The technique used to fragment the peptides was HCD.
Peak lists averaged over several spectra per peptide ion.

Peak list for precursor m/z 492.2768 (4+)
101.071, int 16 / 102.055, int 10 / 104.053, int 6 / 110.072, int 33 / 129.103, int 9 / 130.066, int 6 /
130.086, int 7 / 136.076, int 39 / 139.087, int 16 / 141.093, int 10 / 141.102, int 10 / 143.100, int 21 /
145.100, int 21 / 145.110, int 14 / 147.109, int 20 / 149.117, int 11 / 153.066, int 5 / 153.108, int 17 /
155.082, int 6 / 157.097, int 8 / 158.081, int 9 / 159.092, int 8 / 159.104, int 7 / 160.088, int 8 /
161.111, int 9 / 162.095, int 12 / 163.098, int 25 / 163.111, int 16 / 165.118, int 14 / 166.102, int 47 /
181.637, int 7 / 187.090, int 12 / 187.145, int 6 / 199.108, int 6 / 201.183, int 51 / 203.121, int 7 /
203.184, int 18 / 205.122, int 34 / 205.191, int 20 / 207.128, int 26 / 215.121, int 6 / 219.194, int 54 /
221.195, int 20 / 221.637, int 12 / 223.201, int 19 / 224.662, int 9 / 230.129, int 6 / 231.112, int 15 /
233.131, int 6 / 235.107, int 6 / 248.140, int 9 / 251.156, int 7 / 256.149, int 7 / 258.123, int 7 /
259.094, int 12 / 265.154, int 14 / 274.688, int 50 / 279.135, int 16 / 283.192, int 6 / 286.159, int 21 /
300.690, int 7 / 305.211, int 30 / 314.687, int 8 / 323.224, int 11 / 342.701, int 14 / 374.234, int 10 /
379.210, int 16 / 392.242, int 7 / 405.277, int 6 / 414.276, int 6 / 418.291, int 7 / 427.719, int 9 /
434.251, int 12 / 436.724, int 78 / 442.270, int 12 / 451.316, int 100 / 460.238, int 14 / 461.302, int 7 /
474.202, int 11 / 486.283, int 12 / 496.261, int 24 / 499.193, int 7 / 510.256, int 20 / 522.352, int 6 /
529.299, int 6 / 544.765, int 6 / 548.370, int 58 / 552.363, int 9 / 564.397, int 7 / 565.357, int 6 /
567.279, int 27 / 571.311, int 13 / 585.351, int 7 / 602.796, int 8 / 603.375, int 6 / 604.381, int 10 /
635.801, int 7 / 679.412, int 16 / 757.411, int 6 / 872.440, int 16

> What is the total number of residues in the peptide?
12 residues.

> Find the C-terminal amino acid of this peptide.
Lysine [K].

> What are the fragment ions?
102.055 imm(E)
110.072 imm(H)
221.637 b1(2+)
256.149 b2-H2O(2+)
265.154 b2(2+)
274.688 y2(2+)
305.211 whole tag
314.687 b3(2+)
379.210 b4(2+)
414.276 a1
427.719 b5-H2O(2+)
436.724 b5(2+)
442.270 b1
451.316 y1
510.256 b6(2+)
529.299 b2
548.370 y2
567.279 b7(2+)
602.796 b8(2+)
757.411 b4
872.440 b5

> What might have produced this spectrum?
(itraq8)-HSVEDFNATLPK(itraq8) (confidence 99%)

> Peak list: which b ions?
b1, b2, b3, b4, b5, b6, b7 and b8.

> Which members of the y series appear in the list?
y1 and y2.